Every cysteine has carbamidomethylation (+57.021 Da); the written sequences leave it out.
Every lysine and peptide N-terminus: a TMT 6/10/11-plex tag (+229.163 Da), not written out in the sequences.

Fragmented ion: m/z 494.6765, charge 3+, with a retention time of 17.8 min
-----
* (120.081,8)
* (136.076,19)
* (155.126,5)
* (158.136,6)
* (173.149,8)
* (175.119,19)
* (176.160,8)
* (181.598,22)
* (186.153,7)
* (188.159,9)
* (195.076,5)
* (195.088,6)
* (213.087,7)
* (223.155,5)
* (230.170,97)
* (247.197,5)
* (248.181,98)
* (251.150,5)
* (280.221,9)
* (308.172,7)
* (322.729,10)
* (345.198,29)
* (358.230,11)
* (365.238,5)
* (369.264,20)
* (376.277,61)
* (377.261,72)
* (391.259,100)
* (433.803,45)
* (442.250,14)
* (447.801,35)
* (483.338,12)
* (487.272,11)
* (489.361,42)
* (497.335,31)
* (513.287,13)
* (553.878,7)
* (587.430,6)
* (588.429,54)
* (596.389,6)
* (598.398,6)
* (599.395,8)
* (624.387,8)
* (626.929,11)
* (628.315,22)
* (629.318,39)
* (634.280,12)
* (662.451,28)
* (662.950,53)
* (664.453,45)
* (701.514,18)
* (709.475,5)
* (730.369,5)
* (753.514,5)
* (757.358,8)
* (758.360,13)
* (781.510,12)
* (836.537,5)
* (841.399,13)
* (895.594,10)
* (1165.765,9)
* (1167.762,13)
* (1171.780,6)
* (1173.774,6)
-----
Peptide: KGHIVIK
Conf.: 0.99
Mods: only the fixed ones; Theoretical neutral mass: 1481.0062 Da; Mass error: +1.0 ppm; Explained intensity: 38%; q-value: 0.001
Fragment ions: 230.170 intact tag | 308.172 int(GHI) | 322.729 b2(2+) | 376.277 y1 | 391.259 b3(2+) | 447.801 b4(2+) | 489.361 y2 | 497.335 b5(2+) | 553.878 b6(2+) | 587.430 b1 | 588.429 y3 | 701.514 y4 | 753.514 a3 | 781.510 b3 | 895.594 y6

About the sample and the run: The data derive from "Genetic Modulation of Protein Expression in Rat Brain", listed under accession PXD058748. Species sampled: Rattus norvegicus. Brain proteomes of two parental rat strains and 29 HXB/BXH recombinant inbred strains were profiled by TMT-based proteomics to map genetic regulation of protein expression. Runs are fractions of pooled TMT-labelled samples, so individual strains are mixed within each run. Sample details: material: whole brain. Peptides were produced with trypsin as the protease. Run on Orbitrap Fusion, fragmented with HCD.